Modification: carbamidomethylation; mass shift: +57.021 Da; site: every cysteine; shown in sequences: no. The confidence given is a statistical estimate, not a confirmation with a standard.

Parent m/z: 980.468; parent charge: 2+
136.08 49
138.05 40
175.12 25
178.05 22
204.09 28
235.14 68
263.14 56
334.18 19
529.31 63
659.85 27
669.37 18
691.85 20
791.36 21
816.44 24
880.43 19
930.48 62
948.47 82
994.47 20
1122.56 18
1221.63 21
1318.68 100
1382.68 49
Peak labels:
mz,ion
175.12,y1 +R
529.31,y5
880.43,y8 +FGM[Oxidation]
994.47,y9 +N
1122.56,y10 +K
1382.68,y12 +PY
691.85,y12++
263.14,b2 +VY
334.18,b3 +A
669.37,y7-CH4SO
930.48,y9-CH4SO
1221.63,y11-CH4SO
1318.68,y12-CH4SO
659.85,y12-CH4SO++
235.14,a2
948.47,precursor-CH4SO++
136.08,imm Y
Rank 1: VYAEDPYKNFGM[Oxidation]PSIGR [almost certain]
Modifications: oxidation on M12
Chemical formula: C88H130N22O27S
Calculated monoisotopic mass: 1958.9196 Da
Intensity explained: 84%
Bond coverage: 8 of 16
Protein match: Propionyl-CoA carboxylase alpha chain, mitochondrial (DPMN_138067, A0A9D4JEA1)
Protein's organism: Dreissena polymorpha
Measured neutral mass: 1958.921 Da
Stretches of unproven order: V1-Y2, E4-D5, P6-Y7, F10-M12, P13-G16

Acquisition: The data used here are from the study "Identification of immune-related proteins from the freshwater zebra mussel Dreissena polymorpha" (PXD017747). Taxonomy: Dreissena polymorpha. Proteolysis: trypsin. The data come from Q Exactive HF.